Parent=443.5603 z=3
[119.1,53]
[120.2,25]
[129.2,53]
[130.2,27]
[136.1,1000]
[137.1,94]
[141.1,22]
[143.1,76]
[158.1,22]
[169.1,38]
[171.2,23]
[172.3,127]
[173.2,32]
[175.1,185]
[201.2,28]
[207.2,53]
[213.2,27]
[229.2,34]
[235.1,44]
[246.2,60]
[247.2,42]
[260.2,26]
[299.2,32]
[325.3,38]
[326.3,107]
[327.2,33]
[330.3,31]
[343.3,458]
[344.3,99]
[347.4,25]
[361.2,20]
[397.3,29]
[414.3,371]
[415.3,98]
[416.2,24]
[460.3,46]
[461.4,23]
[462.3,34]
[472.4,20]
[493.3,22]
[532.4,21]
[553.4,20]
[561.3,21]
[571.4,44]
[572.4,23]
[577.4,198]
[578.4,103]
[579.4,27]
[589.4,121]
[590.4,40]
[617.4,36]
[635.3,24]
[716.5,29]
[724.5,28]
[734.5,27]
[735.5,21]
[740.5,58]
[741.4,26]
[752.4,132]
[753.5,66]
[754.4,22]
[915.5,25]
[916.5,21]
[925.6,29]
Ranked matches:
#1 KMTVEYYAPAR (confidence 99%)
Theoretical neutral mass: 1327.6595 Da; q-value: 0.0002; Precursor neutral mass: 1327.659 Da
Labelled peaks: 136.1 imm. Y | 158.1 y1-NH3 | 172.3 y3 2+ or b3-H2O 2+ | 175.1 y1 | 229.2 y2-NH3 | 246.2 y2 | 260.2 b2 | 325.3 y3-H2O | 326.3 y3-NH3 | 343.3 y3 | 361.2 b3 | 397.3 y4-NH3 | 414.3 y4 | 415.3 y4 13C | 460.3 b4 | 571.4 b5-H2O | 577.4 y5 | 589.4 b5 | 590.4 b5 13C | 734.5 b6-H2O | 740.5 y6 | 741.4 y6 13C | 752.4 b6 | 753.5 b6 13C | 915.5 b7

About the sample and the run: The peptides come from proteins digested with trypsin. Data were collected with HCD fragmentation on Orbitrap Fusion. Fragments were measured at unit resolution, so match them within 0.5 m/z.